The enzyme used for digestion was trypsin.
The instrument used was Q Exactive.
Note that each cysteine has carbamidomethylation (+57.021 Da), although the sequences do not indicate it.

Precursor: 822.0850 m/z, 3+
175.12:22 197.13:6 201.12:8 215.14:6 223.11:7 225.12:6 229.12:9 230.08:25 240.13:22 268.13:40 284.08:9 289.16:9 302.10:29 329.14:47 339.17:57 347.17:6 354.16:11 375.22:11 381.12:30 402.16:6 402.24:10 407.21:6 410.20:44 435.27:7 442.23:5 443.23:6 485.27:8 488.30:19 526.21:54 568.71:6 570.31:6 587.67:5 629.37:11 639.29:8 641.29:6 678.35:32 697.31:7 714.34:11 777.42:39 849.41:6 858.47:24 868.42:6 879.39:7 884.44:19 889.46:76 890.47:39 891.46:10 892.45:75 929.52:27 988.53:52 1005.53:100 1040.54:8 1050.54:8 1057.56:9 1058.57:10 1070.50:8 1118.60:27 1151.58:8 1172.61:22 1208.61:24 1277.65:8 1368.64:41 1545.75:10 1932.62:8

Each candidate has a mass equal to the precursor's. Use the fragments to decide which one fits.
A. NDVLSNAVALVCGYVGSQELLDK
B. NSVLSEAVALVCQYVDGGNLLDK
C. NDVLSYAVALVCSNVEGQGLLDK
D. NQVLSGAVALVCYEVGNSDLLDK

A, namely NDVLSNAVALVCGYVGSQELLDK.

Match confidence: 99%
Peaks accounted for: y8 (889.46), y9 (988.53), b3 (329.14), y12 (1368.64), int(CGY) (381.12), b2 (230.08), y11 (1208.61), y4 (488.30), b9 (884.44), y3 (375.22), b7 (714.34), y10 (1151.58), b7-17 (697.31), int(GSQE) (402.16), b4 (442.23)